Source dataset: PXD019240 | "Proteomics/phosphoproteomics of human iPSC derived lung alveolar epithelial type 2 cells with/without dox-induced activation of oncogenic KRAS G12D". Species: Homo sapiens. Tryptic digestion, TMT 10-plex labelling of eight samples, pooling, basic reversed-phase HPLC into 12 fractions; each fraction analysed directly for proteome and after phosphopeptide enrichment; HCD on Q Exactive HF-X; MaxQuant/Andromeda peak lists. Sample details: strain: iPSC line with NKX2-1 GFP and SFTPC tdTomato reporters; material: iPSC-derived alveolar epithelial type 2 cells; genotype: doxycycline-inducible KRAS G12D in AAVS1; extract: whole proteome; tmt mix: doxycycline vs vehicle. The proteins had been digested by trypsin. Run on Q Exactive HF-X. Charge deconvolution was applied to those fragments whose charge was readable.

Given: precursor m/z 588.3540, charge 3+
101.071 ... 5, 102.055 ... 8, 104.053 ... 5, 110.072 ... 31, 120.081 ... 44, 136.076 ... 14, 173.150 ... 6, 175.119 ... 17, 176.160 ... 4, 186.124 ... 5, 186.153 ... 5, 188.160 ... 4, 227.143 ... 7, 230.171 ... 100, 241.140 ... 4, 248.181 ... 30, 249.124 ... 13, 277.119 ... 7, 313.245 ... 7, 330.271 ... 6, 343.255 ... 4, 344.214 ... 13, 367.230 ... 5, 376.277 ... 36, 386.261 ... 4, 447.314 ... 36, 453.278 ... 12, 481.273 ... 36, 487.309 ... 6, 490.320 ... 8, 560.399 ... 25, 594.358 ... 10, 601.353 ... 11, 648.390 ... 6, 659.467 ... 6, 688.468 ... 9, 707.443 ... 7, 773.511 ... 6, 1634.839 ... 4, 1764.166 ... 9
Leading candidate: FENEK[TMT6plex]INVIAK[TMT6plex] [0.99]
Modified residues: a TMT 6/10/11-plex tag on K5 and a TMT 6/10/11-plex tag on K11; Formula: C75[13C]8H137N17[15N]2O22; Calculated mass: 1762.0395 Da; Matched intensity: 51%; Protein: Inhibitor of Bruton tyrosine kinase (IBTK, Q9P2D0); Species: Homo sapiens; Observed mass: 1762.040 Da; Stretches of unproven order: F1-E2, N3-I6
Fragment annotation: 376.277 (y1), 447.314 (y2), 560.399 (y3), 659.467 (y4), 773.511 (y5), 277.119 (b2), 249.124 (a2), 601.353 (internal NEK[TMT6plex]), 102.055 (E immonium), 120.081 (F immonium), 230.171 (intact tag)